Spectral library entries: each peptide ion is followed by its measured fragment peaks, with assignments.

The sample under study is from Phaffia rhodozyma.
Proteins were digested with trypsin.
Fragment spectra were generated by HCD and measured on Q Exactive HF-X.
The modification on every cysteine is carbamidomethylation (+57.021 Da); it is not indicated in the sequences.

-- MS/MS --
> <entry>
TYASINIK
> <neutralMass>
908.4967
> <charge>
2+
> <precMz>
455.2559
|| Peak || m/z || INTENSITY || annotation ||
|| 1 || 110.072 || 49 ||  ||
|| 2 || 120.081 || 67 ||  ||
|| 3 || 129.102 || 64 || y1-H2O ||
|| 4 || 130.086 || 30 || y1-NH3 ||
|| 5 || 136.076 || 157 || immonium Y ||
|| 6 || 147.113 || 64 || y1 ||
|| 7 || 156.077 || 27 ||  ||
|| 8 || 173.056 || 58 ||  ||
|| 9 || 173.128 || 72 || int. SI-CO ||
|| 10 || 175.119 || 21 ||  ||
|| 11 || 192.102 || 48 ||  ||
|| 12 || 193.097 || 53 ||  ||
|| 13 || 200.139 || 30 || int. IN-CO ||
|| 14 || 201.123 || 45 || int. SI ||
|| 15 || 207.113 || 42 ||  ||
|| 16 || 216.940 || 19 ||  ||
|| 17 || 219.113 || 21 ||  ||
|| 18 || 228.134 || 83 || int. IN ||
|| 19 || 235.119 || 19 ||  ||
|| 20 || 237.123 || 1000 || a2 ||
|| 21 || 253.129 || 19 ||  ||
|| 22 || 254.150 || 38 ||  ||
|| 23 || 260.197 || 52 || y2 ||
|| 24 || 265.118 || 134 || b2 ||
|| 25 || 272.124 || 24 ||  ||
|| 26 || 315.166 || 45 || int. SIN ||
|| 27 || 357.213 || 46 || y3-NH3 ||
|| 28 || 368.192 || 25 ||  ||
|| 29 || 374.239 || 80 || y3 ||
|| 30 || 386.203 || 104 || int. ASIN ||
|| 31 || 471.292 || 43 ||  ||
|| 32 || 487.323 || 35 || y4 ||
|| 33 || 499.288 || 40 ||  ||
|| 34 || 561.298 || 19 ||  ||
|| 35 || 567.362 || 27 ||  ||
|| 36 || 574.356 || 131 || y5 ||
|| 37 || 627.381 || 24 || y6-H2O ||
|| 38 || 638.396 || 37 ||  ||
|| 39 || 645.393 || 435 || y6 ||
|| 40 || 808.457 || 42 || y7 ||
Certainty: 0.99